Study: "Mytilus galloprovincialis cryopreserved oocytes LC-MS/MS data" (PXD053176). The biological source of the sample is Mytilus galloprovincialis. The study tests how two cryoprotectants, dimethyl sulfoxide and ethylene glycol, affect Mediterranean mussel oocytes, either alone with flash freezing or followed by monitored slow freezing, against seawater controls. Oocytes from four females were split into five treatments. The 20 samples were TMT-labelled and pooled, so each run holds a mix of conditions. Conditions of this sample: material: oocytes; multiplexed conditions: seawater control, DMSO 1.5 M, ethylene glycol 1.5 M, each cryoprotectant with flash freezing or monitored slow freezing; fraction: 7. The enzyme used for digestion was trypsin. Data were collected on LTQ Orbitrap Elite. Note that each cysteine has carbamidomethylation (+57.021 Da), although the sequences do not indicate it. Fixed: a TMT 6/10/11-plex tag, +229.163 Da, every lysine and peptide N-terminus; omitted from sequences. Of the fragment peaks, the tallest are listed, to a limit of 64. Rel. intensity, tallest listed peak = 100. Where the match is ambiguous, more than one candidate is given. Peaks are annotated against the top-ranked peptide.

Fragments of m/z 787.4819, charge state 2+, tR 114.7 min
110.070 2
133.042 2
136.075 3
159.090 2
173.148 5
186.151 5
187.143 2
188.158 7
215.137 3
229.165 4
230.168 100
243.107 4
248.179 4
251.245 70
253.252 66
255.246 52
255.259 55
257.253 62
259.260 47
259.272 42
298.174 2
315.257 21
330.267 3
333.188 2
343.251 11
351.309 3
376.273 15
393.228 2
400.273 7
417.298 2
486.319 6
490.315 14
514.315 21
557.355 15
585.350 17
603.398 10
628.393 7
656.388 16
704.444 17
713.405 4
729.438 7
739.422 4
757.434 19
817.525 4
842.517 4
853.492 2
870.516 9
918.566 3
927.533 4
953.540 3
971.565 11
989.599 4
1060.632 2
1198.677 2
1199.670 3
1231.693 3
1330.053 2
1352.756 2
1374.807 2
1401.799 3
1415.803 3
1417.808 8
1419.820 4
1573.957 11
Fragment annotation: 376.273 y1 | 490.315 y2 | 603.398 y3 | 704.444 y4 | 817.525 y5 | 918.566 y6 | 343.251 b1 | 400.273 b2 | 514.315 b3 | 585.350 b4 | 656.388 b5 | 757.434 b6 | 870.516 b7 | 971.565 b8 | 739.422 b6-H2O | 853.492 b7-NH3 | 315.257 a1 | 486.319 a3 | 557.355 a4 | 628.393 a5 | 729.438 a6 | 842.517 a7 | 1573.957 precursor | 243.107 internal GNA | 230.168 cleaved tag
Peptide matches:
#1 IGNAATITLNK	0.99
Modifications: only the fixed ones | Elemental formula: C64[13C]8H126N16[15N]2O20 | Calculated mass: 1572.9605 Da | Precursor error: -7.1 ppm | Share of listed intensity explained: 42% | Backbone bonds with an ion: 10 of 10 | Source protein: Protocadherin Fat 4 (MGAL_10B040811, A0A8B6CNR6) | Location: 2542-2552 | Taxon: Mytilus galloprovincialis | Observed mass: 1572.949 Da | Order taken from the database: none